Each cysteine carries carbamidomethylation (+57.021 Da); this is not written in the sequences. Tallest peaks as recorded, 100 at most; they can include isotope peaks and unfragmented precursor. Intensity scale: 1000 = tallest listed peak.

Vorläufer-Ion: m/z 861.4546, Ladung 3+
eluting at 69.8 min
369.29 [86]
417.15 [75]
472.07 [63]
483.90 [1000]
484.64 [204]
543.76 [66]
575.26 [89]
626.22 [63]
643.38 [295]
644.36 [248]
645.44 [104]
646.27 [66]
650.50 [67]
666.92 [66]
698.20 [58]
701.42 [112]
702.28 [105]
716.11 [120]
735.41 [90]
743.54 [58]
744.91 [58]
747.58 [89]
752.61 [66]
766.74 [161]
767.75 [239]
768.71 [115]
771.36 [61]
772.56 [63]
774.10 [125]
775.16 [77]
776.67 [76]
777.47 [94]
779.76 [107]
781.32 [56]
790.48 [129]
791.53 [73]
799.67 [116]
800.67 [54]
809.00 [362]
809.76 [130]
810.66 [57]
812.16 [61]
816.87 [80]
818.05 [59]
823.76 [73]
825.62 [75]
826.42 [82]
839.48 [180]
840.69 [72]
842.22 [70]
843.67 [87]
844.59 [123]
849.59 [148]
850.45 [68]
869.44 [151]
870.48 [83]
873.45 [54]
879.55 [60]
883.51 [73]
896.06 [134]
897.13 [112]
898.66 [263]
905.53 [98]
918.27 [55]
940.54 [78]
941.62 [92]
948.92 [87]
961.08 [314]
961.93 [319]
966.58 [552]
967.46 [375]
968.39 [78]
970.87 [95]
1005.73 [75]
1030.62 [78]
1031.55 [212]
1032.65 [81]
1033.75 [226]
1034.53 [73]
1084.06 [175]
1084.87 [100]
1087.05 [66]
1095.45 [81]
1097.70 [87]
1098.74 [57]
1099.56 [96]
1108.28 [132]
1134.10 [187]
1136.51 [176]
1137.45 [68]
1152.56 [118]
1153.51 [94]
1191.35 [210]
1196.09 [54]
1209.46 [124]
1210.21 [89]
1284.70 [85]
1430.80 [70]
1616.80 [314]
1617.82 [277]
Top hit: LIEAQGDRLTWFGEPPAAFNPPR - high, 90%
Chemical formula: C119H176N32O33; Mass error: +13.2 ppm; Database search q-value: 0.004; Order not fixed by the main ion series: L1-R8, L9-T10, A18-N20, P21-R23
Peak annotations:
  369.29 y3+
  483.90 y9++
  650.50 y12++
  701.42 y6+
  716.11 b12++
  743.54 y13++
  772.56 y7+
  809.00 b14++
  869.44 y8+
  870.48 y8+ isotope
  883.51 b8+
  941.62 b17++
  966.58 y9+
  967.46 y9+ isotope
  1095.45 y10+
  1097.70 b10+
  1098.74 b10+ isotope
  1152.56 y11+
  1153.51 y11+ isotope
  1430.80 b12+
  1616.80 b14+
  1617.82 b14+ isotope

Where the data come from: Sample conditions: organism: Azotobacter chroococcum; strain: NCIMB 8003; material: cells. Digestion of the proteins employed trypsin. Instrument: Orbitrap Fusion (fragmentation by CID). Fragment m/z values are accurate only to about 0.5.